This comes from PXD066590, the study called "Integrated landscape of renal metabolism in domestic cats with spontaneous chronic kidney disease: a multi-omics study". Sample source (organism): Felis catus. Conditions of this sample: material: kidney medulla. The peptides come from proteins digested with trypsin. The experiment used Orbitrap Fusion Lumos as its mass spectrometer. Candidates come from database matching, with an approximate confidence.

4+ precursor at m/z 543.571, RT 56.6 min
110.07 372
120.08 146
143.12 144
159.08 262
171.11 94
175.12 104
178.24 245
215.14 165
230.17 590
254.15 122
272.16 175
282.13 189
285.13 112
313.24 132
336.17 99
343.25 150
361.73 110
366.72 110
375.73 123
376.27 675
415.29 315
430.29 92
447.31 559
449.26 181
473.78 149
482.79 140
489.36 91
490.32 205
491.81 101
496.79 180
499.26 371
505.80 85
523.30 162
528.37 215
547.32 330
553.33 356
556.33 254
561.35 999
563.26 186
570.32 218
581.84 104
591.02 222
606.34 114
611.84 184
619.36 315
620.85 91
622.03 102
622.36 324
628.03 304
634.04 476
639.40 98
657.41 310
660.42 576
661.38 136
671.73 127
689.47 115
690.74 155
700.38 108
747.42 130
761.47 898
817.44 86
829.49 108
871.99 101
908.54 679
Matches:
- TGIELGK(+229.16)PTHFTVNAK(+229.16) (99%)
PTMs: a TMT 6/10/11-plex tag on K7 and a TMT 6/10/11-plex tag on K16
Elemental formula: C93[13C]8H165N23[15N]2O27
Matched intensity: 63%
Bonds covered: 13 of 15
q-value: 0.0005
Species: Felis catus
Measured neutral mass: 2170.255 Da
Stretches of unproven order: G6-K7, P8-T9
Annotated peaks: y1 376.27, y2 447.31, y3 561.35, y4 660.42, y5 761.47, y6 908.54, y7(2+) 523.30, y9(2+) 622.36, y11(2+) 829.49, y11(3+) 553.33, y12(3+) 591.02, y13(3+) 634.04, y14(3+) 671.73, y15(3+) 690.74, b2 159.08, b3 272.16, y2-NH3 430.29, b3-H2O 254.15, b12-H2O(2+) 747.42, internal-GI-CO 143.12, internal-GI 171.11, internal-HF 285.13, internal-PTH 336.17, internal-GK(+229.16) 415.29, internal-LGK(+229.16) 528.37, internal-ELGK(+229.16) 657.41, immonium H 110.07, immonium F 120.08, tag ion 230.17